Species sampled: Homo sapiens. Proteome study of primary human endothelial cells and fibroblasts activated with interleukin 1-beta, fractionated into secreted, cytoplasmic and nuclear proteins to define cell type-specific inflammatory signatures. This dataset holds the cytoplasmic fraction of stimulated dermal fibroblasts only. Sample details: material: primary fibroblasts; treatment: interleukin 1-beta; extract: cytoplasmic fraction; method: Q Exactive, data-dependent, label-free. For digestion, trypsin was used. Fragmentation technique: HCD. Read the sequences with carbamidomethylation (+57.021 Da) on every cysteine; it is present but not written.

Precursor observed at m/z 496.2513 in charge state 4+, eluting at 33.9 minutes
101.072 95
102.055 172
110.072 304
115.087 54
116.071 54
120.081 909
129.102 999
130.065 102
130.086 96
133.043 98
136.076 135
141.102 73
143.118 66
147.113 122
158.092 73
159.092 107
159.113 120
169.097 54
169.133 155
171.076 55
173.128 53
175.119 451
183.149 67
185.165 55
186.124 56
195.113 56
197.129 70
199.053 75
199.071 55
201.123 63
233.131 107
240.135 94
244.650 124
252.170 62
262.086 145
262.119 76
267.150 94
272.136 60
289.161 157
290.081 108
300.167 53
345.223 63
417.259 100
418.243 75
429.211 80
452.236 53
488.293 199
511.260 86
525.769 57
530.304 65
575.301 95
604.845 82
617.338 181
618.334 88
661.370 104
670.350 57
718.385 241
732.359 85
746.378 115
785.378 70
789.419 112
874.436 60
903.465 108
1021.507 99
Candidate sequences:
* M(+15.99)LKEWEKFQEEAKNR (prob. 99%)
Formula: C87H136N24O27S; Share of listed intensity explained: 42%; Cleavages seen: 10 of 14; Organism: Homo sapiens
Marked peaks: 120.081: Imm-F; 175.119: y_1; 488.293: y_4; 617.338: y_5; 102.055: Imm-E; 289.161: y_2; 244.650: y_4(2+); 746.378: y_6; 233.131: a_2; 159.092: Imm-W; 417.259: y_3; 1021.507: y_8; 575.301: y_9(2+); 101.072: Imm-Q; 511.260: y_8(2+); 429.211: y_7-17(2+); 158.092: y_1-17; 197.129: b_2-64; 272.136: y_2-17; 874.436: y_7; 195.113: b_3(2+); 300.167: y_5-18(2+)